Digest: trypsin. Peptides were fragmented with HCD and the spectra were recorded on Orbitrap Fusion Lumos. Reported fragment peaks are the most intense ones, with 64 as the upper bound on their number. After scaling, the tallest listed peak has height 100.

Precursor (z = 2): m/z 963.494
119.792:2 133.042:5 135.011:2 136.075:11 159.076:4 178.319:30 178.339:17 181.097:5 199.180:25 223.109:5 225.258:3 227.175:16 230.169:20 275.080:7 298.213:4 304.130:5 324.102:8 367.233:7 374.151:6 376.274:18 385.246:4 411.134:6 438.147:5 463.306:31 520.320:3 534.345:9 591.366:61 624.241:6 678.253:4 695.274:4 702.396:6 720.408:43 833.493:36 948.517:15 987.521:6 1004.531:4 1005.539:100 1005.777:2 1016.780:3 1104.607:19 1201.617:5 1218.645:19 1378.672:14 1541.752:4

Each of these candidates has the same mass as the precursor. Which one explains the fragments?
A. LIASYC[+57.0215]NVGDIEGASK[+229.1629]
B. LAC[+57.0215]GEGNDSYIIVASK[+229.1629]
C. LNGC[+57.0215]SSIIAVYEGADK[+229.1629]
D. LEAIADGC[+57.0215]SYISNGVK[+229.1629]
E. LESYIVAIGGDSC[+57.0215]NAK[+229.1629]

Option: A; peptide: LIASYC[+57.0215]NVGDIEGASK[+229.1629].

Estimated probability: 99%
Ions assigned: 133.042: imm C(cam); 136.075: imm Y; 159.076: internal AS; 199.180: a2; 227.175: b2; 230.169: tag ion; 275.080: internal C[+57.0215]N; 298.213: b3; 324.102: internal YC[+57.0215]; 367.233: b4-H2O; 374.151: internal C[+57.0215]NV; 376.274: y1; 385.246: b4; 411.134: internal SYC[+57.0215]; 438.147: internal YC[+57.0215]N; 463.306: y2; 534.345: y3; 591.366: y4; 702.396: y5-H2O; 720.408: y5; 833.493: y6; 948.517: y7; 987.521: y8-H2O; 1005.539: y8; 1104.607: y9; 1201.617: y10-NH3; 1218.645: y10; 1378.672: y11; 1541.752: y12